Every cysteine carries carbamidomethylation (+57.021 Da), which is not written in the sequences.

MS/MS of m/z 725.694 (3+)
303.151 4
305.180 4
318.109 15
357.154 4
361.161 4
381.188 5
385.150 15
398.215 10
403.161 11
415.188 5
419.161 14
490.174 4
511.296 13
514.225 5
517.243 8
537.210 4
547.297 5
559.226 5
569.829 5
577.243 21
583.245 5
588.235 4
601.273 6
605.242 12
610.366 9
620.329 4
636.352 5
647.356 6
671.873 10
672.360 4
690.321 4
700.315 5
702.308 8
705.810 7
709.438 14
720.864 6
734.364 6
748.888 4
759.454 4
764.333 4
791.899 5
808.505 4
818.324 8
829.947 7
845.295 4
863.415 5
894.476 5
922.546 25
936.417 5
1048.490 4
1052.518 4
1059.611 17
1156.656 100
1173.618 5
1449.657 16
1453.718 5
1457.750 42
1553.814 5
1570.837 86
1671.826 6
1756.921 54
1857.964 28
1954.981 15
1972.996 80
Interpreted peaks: 318.109 [b3], 381.188 [y3-NH3], 385.150 [internal DTW-H2O], 398.215 [y3], 403.161 [internal DTW], 419.161 [b4], 511.296 [y4], 547.297 [internal PHNVV], 577.243 [a5], 605.242 [b5], 610.366 [y5], 636.352 [y11(2+)], 671.873 [y12(2+)], 700.315 [b6-H2O], 709.438 [y6], 720.864 [y13-NH3(2+)], 808.505 [y7], 922.546 [y8], 1052.518 [y18(2+)], 1059.611 [y9], 1156.656 [y10], 1457.750 [y13], 1553.814 [y14-NH3], 1570.837 [y14], 1756.921 [y15], 1857.964 [y16], 1954.981 [y17-H2O], 1972.996 [y17]
Possible peptides:
- AMDTWLN[Deamidated]ADPHNVVVLHNK: 0.95
Elemental formula: C96H147N27O29S; Calculated monoisotopic mass: 2174.0579 Da; Intensity explained: 76%; Backbone bonds with an ion: 16 of 18; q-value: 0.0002; Organism: Homo sapiens; Order taken from the database: H17-K19

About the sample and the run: Sample origin: Homo sapiens. The protein sample was treated with trypsin for digestion. MS/MS acquired on timsTOF Pro. Fragment peaks have been charge-reduced to 1+ wherever their charge could be determined.